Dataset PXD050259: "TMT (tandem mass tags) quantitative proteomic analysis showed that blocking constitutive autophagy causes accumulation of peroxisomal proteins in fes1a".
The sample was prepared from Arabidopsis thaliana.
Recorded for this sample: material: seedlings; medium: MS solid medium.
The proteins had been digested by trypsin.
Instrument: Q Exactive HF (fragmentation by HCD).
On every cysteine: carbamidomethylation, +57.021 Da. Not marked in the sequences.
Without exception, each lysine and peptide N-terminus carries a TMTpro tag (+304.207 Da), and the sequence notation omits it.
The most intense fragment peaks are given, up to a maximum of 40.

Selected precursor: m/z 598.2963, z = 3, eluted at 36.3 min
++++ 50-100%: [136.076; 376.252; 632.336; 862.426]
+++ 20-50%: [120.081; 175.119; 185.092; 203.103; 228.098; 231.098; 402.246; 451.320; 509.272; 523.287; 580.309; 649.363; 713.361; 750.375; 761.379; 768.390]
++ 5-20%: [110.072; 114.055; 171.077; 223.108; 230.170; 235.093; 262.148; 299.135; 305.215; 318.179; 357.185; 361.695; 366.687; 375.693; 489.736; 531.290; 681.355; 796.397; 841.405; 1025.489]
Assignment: AM(ox)GTSYTETELNR
Probability: 99%
Molecular formula: C68[13C]7H122N18[15N]2O28S; Theoretical neutral mass: 1791.8634 Da; Explained intensity: 55%; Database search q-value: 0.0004; Protein match: Probable calcium-binding protein CML27 (CML27, Q9LE22); Location: 50-62; Neutral mass: 1791.867 Da
Annotated peaks: 136.076 = imm. Y | 175.119 = y1+ | 203.103 = TE-CO internal | 231.098 = TE internal | 305.215 = tag ion | 376.252 = b1+ | 402.246 = y3+ | 523.287 = b2+ | 531.290 = y4+ | 580.309 = b3+ | 632.336 = y5+ | 681.355 = b4+ | 750.375 = b5-H2O+ | 761.379 = y6+ | 768.390 = b5+ | 862.426 = y7+ | 1025.489 = y8+